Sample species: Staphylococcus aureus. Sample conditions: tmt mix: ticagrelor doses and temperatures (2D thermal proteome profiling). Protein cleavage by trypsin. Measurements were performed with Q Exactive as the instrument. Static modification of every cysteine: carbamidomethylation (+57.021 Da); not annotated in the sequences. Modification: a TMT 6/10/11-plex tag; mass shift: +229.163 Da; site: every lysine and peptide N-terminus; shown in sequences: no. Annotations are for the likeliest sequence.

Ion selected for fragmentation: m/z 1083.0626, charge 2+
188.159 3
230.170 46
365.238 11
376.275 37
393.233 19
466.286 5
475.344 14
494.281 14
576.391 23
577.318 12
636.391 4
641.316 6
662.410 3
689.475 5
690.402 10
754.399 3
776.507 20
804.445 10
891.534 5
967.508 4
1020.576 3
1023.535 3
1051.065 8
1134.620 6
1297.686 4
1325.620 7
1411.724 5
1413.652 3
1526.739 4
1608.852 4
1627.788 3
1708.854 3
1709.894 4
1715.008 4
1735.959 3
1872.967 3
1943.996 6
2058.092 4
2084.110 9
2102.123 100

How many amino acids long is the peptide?
14 residues.

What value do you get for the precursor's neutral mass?
2164.111 Da, where the mass equals 2 times (m/z − 1.00728).

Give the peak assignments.
376.275: y1 +K; 475.344: y2 +V; 576.391: y3 +T; 689.475: y4 +I; 776.507: y5 +S; 891.534: y6 +D; 1020.576: y7 +E; 1134.620: y8 +N; 1297.686: y9 +Y; 1411.724: y10 +N; 393.233: b1 +Y; 494.281: b2 +T; 641.316: b3 +M[Oxidation]; 754.399: b4 +I; 577.318: b3-CH4SO; 690.402: b4-CH4SO; 804.445: b5-CH4SO; 967.508: b6-CH4SO; 1325.620: b9-CH4SO; 365.238: a1; 466.286: a2; 1051.065: prec-CH4SO^2; 230.170: intact tag

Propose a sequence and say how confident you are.
YTM[Oxidation]INYNEDSITVK - high, 99%

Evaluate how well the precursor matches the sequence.
Since the calculated m/z is 1083.0637, the error works out to -1.0 ppm.

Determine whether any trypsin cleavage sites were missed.
None were missed.

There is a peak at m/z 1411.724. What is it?
m/z 1411.724 = y10; the last 10 residues (NYNEDSITVK), charge 1+.